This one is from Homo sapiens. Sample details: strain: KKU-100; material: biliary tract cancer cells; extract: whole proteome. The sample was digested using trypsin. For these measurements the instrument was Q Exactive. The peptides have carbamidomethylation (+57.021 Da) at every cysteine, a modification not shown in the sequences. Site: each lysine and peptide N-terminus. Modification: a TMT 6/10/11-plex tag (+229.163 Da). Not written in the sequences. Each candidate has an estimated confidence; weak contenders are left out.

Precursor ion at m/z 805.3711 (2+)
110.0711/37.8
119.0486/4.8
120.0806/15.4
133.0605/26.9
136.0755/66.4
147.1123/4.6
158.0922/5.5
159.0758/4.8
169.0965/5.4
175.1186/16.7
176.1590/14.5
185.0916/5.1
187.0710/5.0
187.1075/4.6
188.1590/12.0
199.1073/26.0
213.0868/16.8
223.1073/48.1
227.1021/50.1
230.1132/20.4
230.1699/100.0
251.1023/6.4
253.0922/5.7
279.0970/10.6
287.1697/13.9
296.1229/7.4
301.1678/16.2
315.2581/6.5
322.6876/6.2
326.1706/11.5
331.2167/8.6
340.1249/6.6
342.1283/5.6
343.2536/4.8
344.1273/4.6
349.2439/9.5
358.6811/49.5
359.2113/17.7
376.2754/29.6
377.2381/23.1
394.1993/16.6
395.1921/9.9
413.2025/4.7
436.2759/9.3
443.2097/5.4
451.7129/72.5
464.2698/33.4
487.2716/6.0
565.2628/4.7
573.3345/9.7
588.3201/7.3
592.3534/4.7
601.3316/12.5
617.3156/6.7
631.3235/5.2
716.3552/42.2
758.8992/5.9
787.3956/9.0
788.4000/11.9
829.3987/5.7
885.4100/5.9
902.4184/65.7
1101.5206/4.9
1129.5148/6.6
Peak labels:
110.0711	Imm-H
120.0806	Imm-F
133.0605	y1
136.0755	Imm-Y
159.0758	int. DA-CO
169.0965	int. VS-H2O
185.0916	int. DP-CO
187.0710	int. DA
187.1075	int. VS
199.1073	int. PE-CO
213.0868	int. DP
223.1073	int. SY-CO
227.1021	int. PE
230.1699	tag ion
251.1023	int. SY
253.0922	int. HD
279.0970	y2-NH3
296.1229	y2
326.1706	int. PEV
340.1249	int. SHD
342.1283	int. DPE
349.2439	a1
377.2381	b1
413.2025	int. PEVS
436.2759	a2
451.7129	b6++
464.2698	b2
573.3345	a3
601.3316	b3
716.3552	b4
787.3956	b5
902.4184	b6
Match: FSHDADPEVSYN
Match confidence: 0.99
Modified residues: only the fixed ones
Elemental formula: C68[13C]4H101N16[15N]O25
Precursor mass error: +1.1 ppm
Residues whose order the peaks leave open: P7-S10